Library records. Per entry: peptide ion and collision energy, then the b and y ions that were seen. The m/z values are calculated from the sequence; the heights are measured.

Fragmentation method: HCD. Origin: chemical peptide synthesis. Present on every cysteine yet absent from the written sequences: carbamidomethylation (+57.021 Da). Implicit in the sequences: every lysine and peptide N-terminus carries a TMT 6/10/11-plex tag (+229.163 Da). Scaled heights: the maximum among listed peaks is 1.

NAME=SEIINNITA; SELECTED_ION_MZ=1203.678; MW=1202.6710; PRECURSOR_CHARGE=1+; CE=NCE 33
mz	height	annotation
559.329	1.000	b_3
446.245	0.850	b_2
900.499	0.820	b_6
672.413	0.640	b_4
786.456	0.500	b_5
1013.583	0.350	b_7
317.202	0.100	b_1
1114.631	0.100	b_8

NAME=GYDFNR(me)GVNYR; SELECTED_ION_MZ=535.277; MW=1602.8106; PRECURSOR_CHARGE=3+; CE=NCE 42
mz	height	annotation
565.282	1.000	b_3
608.315	0.570	y_5
175.119	0.480	y_1
520.275	0.460	y_8(2+)
633.825	0.260	b_9(2+)
452.225	0.210	y_3
450.255	0.180	b_2
287.192	0.140	b_1
712.350	0.130	b_4
527.269	0.120	b_7(2+)
338.182	0.110	y_2
551.294	0.100	y_4
715.357	0.100	b_10(2+)
826.393	0.100	b_5
576.804	0.060	b_8(2+)
498.759	0.050	b_6(2+)
446.741	0.030	y_7(2+)
389.720	0.020	y_6(2+)
577.789	0.020	y_9(2+)
659.320	0.020	y_10(2+)

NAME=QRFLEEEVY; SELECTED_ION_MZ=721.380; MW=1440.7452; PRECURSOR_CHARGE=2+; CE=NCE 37
mz	height	annotation
581.309	1.000	b_7(2+)
516.787	0.460	b_6(2+)
182.081	0.280	y_1
1161.610	0.280	b_7
452.266	0.190	b_5(2+)
630.843	0.160	b_8(2+)
1032.568	0.140	b_6
903.525	0.080	b_5
281.150	0.060	y_2
358.229	0.040	b_1
387.745	0.040	b_4(2+)
514.330	0.040	b_2
661.398	0.020	b_3
774.482	0.020	b_4
1084.531	0.020	y_8
1260.679	0.020	b_8

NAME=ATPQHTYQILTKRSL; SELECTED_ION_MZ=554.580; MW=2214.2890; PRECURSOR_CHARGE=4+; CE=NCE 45
mz	height	annotation
110.071	1.000	imm H
402.255	0.930	b_2
627.366	0.500	b_4
301.207	0.280	b_1
675.919	0.130	y_9(2+)
726.443	0.100	y_10(2+)
594.387	0.090	y_8(2+)
473.816	0.080	y_6(2+)
382.716	0.060	b_5(2+)
433.240	0.060	b_6(2+)
530.358	0.060	y_7(2+)
946.625	0.040	y_6
417.274	0.030	y_5(2+)
833.541	0.030	y_5
375.235	0.020	y_3
514.772	0.020	b_7(2+)
578.801	0.020	b_8(2+)
794.972	0.020	y_11(2+)
1059.709	0.020	y_7
132.102	0.010	y_1
219.134	0.010	y_2
499.308	0.010	b_3
764.425	0.010	b_5
1187.767	0.010	y_8

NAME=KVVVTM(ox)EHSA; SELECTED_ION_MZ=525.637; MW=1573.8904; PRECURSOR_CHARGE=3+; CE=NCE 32
mz	height	annotation
631.383	1.000	b_7(2+)
493.344	0.378	b_5(2+)
566.862	0.351	b_6(2+)
177.087	0.230	y_2
442.820	0.230	b_4(2+)
314.146	0.216	y_3
393.286	0.189	b_3(2+)
343.752	0.122	b_2(2+)
294.218	0.108	b_1(2+)
699.913	0.095	b_8(2+)
443.188	0.041	y_4
691.272	0.027	y_6
884.633	0.027	b_4